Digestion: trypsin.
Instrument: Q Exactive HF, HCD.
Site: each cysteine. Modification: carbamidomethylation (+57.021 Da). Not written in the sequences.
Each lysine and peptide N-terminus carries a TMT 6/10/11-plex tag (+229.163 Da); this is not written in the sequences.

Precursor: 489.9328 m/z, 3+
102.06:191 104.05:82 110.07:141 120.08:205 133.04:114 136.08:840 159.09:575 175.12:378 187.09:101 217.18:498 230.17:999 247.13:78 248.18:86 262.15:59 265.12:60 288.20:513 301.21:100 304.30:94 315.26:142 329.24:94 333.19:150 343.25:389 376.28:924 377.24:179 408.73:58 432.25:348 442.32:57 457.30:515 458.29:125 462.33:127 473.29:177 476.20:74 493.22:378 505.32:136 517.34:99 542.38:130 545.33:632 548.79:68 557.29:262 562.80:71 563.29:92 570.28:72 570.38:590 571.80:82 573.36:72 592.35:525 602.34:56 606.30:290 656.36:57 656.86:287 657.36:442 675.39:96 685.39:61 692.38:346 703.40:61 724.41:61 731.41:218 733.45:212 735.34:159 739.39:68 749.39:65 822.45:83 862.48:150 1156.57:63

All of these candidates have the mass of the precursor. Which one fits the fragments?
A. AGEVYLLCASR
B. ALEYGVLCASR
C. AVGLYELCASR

Chosen: C (AVGLYELCASR). Matches (b and y ions) = 8 for A, 7 for B and 11 for C.

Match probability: 0.99
Fragment annotation:
175.12 → y1
262.15 → y2
333.19 → y3
493.22 → y4
606.30 → y5
735.34 → y6
301.21 → b1
457.30 → b3
570.38 → b4
733.45 → b5
862.48 → b6
476.20 → y4-NH3
542.38 → a4
102.06 → imm E
133.04 → imm C(cam)
136.08 → imm Y
230.17 → whole tag